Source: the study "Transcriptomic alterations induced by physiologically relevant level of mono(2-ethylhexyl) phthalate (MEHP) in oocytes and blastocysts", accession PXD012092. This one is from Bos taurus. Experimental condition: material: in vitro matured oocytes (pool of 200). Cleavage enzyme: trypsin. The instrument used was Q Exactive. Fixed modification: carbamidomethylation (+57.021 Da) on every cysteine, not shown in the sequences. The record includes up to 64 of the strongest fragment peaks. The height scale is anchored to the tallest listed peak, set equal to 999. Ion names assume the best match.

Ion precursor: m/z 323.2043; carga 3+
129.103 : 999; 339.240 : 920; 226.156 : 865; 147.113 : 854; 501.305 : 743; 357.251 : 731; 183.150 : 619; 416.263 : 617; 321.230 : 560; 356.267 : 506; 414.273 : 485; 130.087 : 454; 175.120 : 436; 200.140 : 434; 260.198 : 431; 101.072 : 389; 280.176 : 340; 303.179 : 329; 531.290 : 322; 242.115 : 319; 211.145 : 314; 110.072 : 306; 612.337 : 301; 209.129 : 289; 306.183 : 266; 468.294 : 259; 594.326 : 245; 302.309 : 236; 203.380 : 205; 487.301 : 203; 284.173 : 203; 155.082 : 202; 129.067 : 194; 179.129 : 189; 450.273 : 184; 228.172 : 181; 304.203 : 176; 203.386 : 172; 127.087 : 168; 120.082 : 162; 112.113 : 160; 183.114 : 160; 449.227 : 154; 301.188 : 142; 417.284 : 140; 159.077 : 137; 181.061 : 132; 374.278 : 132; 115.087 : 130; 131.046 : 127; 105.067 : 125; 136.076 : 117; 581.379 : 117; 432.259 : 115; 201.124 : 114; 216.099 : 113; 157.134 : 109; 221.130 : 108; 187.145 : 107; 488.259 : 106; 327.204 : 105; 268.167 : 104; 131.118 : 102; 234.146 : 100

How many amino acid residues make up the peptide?
The peptide is 9 residues long.

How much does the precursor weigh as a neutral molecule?
By the relation M = (m/z − 1.00728) × 3, M is 966.591 Da.

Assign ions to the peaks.
y1 +K = 147.113, y2 +L = 260.198, y3 +P = 357.251, y3²⁺ = 179.129, y4 +G = 414.273, y5 +S = 501.305, b2 +KP = 226.156, b3 +I = 339.240, b6²⁺ +QSG = 306.183, y1-H2O = 129.103, y1-NH3 = 130.087, y6-NH3 = 612.337, b2-NH3 = 209.129, b2-NH3²⁺ = 105.067, b3-H2O = 321.230, b4-NH3 = 450.273, b6-NH3 = 594.326, internal GP-CO = 127.087, internal GP = 155.082, internal PI-CO = 183.150, internal PI = 211.145, internal QS = 216.099, internal SGP = 242.115, internal GPL = 268.167, Q immonium = 101.072

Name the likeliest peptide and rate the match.
KPIQSGPLK
Posterior probability: 99%

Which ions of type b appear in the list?
b2, b3 and b6.

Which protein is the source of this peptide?
MICOS complex subunit MIC60 (IMMT, F1MXX0), residues 102 to 110.